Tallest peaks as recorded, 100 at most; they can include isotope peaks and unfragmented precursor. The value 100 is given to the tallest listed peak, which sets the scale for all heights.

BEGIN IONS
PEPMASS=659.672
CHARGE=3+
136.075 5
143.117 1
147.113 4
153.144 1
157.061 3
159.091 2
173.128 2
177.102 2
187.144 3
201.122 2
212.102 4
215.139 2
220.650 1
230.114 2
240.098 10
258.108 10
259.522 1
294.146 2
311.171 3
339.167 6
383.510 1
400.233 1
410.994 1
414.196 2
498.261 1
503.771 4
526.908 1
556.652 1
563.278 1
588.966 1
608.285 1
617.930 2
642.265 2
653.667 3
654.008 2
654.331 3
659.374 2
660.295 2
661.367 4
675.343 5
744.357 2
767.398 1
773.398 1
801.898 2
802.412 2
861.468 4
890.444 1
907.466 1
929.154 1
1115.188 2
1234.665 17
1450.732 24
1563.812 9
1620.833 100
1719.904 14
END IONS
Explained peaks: y4 (400.233), y8 (907.466), y9 2+ (503.771), y11 (1234.665), y12 2+ (675.343), y13 (1450.732), y14 (1563.812), y15 (1620.833), y16 (1719.904), b1 (157.061), b2 (258.108), b4 (414.196), y8-NH3 (890.444), y14-H2O 2+ (773.398), y15-NH3 2+ (802.412), b2-H2O (240.098), b3-H2O (339.167), a2 (230.114), precursor-H2O 3+ (653.667), internal-TV-CO (173.128), internal-LT-CO (187.144), internal-TV (201.122), internal-LT (215.139), immonium Y (136.075)
First choice: [Formyl]-QTVGLTDVEVTYSRPGAR
Certainty: 90%
Mods: formylation on the N-terminus | Molecular formula: C84H137N25O30 | Theoretical neutral mass: 1975.9963 Da | Share of listed intensity explained: 79% | Backbone bonds with an ion: 10 of 17 | Order not shown by the fragments: V8-E9, T11-R14, P15-R18

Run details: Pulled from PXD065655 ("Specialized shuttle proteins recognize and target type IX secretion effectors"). Organism of origin: Flavobacterium johnsoniae. Conditions of this sample: strain: CJ1827 (streptomycin-resistant derivative of ATCC 17061); material: cell lysate; medium: Casitone Yeast Extract (CYE); extract: anti-GFP co-immunoprecipitation after DSSO cross-linking. The digestion used trypsin. What were the spectra measured on? Q Exactive Plus. The software merged each recognised isotope cluster into one peak at charge 1.